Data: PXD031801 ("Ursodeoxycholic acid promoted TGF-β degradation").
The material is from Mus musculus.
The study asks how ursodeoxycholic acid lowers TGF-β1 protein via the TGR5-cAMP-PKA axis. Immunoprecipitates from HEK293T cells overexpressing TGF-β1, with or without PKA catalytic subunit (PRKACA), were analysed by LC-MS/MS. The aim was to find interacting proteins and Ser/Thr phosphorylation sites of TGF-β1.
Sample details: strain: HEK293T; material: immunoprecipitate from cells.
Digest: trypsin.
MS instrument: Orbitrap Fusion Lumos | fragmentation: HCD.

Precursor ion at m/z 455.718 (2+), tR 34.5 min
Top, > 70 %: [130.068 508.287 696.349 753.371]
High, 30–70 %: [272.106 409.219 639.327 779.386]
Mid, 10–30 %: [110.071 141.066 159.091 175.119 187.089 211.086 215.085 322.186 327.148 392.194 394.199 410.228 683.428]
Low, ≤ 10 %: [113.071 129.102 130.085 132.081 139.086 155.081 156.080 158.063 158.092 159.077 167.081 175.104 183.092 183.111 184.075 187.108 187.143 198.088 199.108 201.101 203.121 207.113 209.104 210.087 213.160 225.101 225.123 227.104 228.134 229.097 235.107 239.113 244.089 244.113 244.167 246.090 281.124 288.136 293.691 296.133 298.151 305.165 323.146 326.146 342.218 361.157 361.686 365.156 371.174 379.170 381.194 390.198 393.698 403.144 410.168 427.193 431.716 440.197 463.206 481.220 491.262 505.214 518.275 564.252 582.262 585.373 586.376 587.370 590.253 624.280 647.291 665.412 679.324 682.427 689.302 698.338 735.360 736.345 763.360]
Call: (+26)-MGGMVSFR
Estimated probability: 0.90
Other contenders: n/a
Modified residues: an acetaldehyde adduct on the N-terminus
Intensity explained: 61%
Protein: Acetyl-CoA carboxylase 1 (Acaca, Q5SWU9)
Position in protein: 1232-1239
Protein's organism: Mus musculus
Residues the ladder does not order: none
Ions assigned: 130.068 [a1], 158.063 [b1], 158.092 [y1-17], 175.119 [y1], 187.089 [a2], 187.108 [internal-VS], 207.113 [internal-SF-28], 215.085 [b2], 235.107 [internal-SF], 244.113 [a3], 246.090 [internal-GGM], 272.106 [b3], 288.136 [internal-GMV], 322.186 [y2], 392.194 [y3-17], 403.144 [b4], 409.219 [y3], 491.262 [y4-17], 508.287 [y4], 639.327 [y5], 679.324 [y6-17], 696.349 [y6], 735.360 [y7-18], 736.345 [y7-17], 753.371 [y7]